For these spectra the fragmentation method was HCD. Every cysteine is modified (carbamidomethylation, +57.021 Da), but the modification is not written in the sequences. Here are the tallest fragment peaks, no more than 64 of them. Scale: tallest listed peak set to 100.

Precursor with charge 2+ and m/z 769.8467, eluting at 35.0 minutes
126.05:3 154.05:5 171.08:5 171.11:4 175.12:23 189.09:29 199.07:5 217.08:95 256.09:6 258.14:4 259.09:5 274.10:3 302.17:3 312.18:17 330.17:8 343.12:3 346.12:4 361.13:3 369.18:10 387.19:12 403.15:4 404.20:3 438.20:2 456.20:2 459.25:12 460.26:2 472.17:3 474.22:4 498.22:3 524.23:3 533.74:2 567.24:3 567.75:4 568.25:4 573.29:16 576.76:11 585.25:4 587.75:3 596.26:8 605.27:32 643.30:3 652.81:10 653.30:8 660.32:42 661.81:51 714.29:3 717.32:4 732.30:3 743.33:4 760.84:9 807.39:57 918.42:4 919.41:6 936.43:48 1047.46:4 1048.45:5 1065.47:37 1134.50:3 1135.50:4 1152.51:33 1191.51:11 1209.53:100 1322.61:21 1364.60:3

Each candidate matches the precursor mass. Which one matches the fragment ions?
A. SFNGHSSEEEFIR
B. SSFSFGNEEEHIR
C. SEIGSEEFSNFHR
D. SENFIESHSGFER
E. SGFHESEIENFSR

Candidate C, SEIGSEEFSNFHR. Looking at matched b and y ions, we get 3 for A, 2 for B, 20 for C, 5 for D and 2 for E.

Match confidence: 99%
Peak annotations:
- 171.11: int. IG
- 175.12: y1
- 189.09: a2
- 199.07: b2-H2O
- 217.08: b2
- 256.09: int. GSE-H2O
- 258.14: int. IGS
- 259.09: int. EE
- 274.10: int. GSE
- 302.17: a3
- 312.18: y2
- 330.17: b3
- 346.12: int. SEE
- 369.18: b4-H2O
- 387.19: b4
- 403.15: int. GSEE
- 404.20: y6^2+
- 456.20: b5-H2O
- 459.25: y3
- 474.22: b5
- 524.23: y8-H2O^2+
- 567.75: y9-H2O^2+
- 568.25: y9-NH3^2+
- 573.29: y4
- 576.76: y9^2+
- 585.25: b6-H2O
- 596.26: y10-H2O^2+
- 605.27: y10^2+
- 652.81: y11-H2O^2+
- 653.30: y11-NH3^2+
- 660.32: y5
- 661.81: y11^2+
- 714.29: b7-H2O
- 717.32: y12-H2O^2+
- 732.30: b7
- 760.84: p-H2O^2+
- 807.39: y6
- 918.42: y7-H2O
- 919.41: y7-NH3
- 936.43: y7
- 1047.46: y8-H2O
- 1048.45: y8-NH3
- 1065.47: y8
- 1134.50: y9-H2O
- 1135.50: y9-H2O iso1
- 1152.51: y9
- 1191.51: y10-H2O
- 1209.53: y10
- 1322.61: y11